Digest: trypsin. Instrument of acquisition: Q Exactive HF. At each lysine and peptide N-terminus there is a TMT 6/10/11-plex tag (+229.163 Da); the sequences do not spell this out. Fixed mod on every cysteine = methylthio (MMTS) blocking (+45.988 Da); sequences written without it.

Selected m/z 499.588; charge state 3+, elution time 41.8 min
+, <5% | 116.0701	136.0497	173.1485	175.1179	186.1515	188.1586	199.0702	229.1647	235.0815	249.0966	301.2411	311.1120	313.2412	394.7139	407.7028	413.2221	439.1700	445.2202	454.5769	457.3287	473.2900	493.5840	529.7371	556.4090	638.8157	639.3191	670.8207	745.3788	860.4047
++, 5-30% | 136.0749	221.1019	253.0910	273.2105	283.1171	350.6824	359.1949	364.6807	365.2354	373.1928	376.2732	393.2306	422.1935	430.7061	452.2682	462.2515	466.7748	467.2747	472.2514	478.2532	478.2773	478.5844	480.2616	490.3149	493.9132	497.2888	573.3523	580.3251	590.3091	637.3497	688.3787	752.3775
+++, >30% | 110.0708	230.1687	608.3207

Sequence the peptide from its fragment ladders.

In neutral form, the 3+ precursor at m/z 499.588 has a mass of 1495.742 Da.

From a start of water plus a proton (19.018), the y ions read from the C-terminal end:
y1 376.2732: +357.2554 = K(+229.16)
y2 490.3149: +114.0417 = N
y3 637.3497: +147.0348 = M(+15.99)
y4 752.3775: +115.0278 = D
Delta (MH+ - last y): 744.37 = unidentified residues

b ladder, read from the N-terminal end, beginning with a proton (1.007):
b1 393.2306: +392.2233 = Y with the terminal +229.16
b2 480.2616: +87.0310 = S
b3 608.3207: +128.0591 = Q
b4 745.3788: +137.0581 = H
b5 860.4047: +115.0259 = D
Interval from the last b ion to the full peptide (MH+ less H2O): 618.33 = unidentified residues

The peptide assignment is YSQHDM(ox)NK, for which the calculated mass is 1495.750 Da.

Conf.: 0.99
Assignments: 376.2732: y(1), 490.3149: y(2), 637.3497: y(3), 752.3775: y(4), 445.2202: y(5)^2+, 393.2306: b(1), 480.2616: b(2), 608.3207: b(3), 745.3788: b(4), 373.1928: b(4)^2+, 860.4047: b(5), 430.7061: b(5)^2+, 473.2900: y(2)-NH3, 573.3523: y(3)-CH4SO, 688.3787: y(4)-CH4SO, 413.2221: y(5)-CH4SO^2+, 462.2515: b(2)-H2O, 590.3091: b(3)-H2O, 364.6807: b(4)-NH3^2+, 422.1935: b(5)-NH3^2+, 365.2354: a(1), 452.2682: a(2), 580.3251: a(3), 478.2532: precursor-CH4SO^3+, 493.5840: precursor-H2O^3+, 493.9132: precursor-NH3^3+, 253.0910: HD internal, 110.0708: imm H, 136.0749: imm Y, 230.1687: whole tag, 478.5844: precursor-CH4SO^3+ isotope